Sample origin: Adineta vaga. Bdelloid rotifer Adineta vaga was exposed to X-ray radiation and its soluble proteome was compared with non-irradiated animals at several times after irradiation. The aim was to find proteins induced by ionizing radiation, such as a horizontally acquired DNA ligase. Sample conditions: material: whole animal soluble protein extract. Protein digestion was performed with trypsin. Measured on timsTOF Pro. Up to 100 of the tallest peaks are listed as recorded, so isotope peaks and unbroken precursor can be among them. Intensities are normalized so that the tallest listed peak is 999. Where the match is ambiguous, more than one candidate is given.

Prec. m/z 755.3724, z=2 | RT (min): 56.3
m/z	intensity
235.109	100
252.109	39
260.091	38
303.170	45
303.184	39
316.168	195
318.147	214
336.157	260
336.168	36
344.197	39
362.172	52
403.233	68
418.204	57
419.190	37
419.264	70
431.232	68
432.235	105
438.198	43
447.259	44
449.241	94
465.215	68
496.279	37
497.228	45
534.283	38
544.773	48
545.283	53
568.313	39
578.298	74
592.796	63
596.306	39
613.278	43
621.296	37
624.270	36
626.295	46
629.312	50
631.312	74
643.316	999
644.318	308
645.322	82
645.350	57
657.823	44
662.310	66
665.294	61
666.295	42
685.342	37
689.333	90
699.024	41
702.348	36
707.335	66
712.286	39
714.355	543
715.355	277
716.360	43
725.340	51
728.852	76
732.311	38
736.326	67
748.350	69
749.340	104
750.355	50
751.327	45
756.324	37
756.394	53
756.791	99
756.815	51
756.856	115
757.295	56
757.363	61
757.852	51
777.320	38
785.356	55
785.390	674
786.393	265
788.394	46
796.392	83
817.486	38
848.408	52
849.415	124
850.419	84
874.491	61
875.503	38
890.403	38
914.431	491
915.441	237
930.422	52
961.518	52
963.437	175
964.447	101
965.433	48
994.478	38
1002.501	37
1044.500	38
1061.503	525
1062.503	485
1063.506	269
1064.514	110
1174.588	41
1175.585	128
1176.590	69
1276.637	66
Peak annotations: y2 +QR = 303.184, y3 +D = 418.204, y5 +PQ = 643.316, y6 +A = 714.355, y7 +A = 785.390, y8 +E = 914.431, y9 +F = 1061.503, y10 +I = 1174.588, b2 +SF = 235.109, b3 +T = 336.157, b4 +I = 449.241, b5 +F = 596.306, b7 +EA = 796.392, y5-NH3 = 626.295, y11-H2O 2+ = 629.312, b3-H2O = 318.147, b4-H2O = 431.232, b5-H2O = 578.298, b6-H2O = 707.335, b8-H2O = 849.415, a5 = 568.313, y5 isotope = 644.318, y5 2nd isotope = 645.322, y6 isotope = 715.355, y6 2nd isotope = 716.360, y7 isotope = 786.393, b8-H2O isotope = 850.419, y8 isotope = 915.441, y9 isotope = 1062.503, y9 2nd isotope = 1063.506, y9 3rd isotope = 1064.514
Leading candidate: SFTIFEAAPQDQR (0.99)
Modified residues: none
Theoretical neutral mass: 1508.7260 Da
Precursor mass error: +2.8 ppm
Explained intensity: 63%
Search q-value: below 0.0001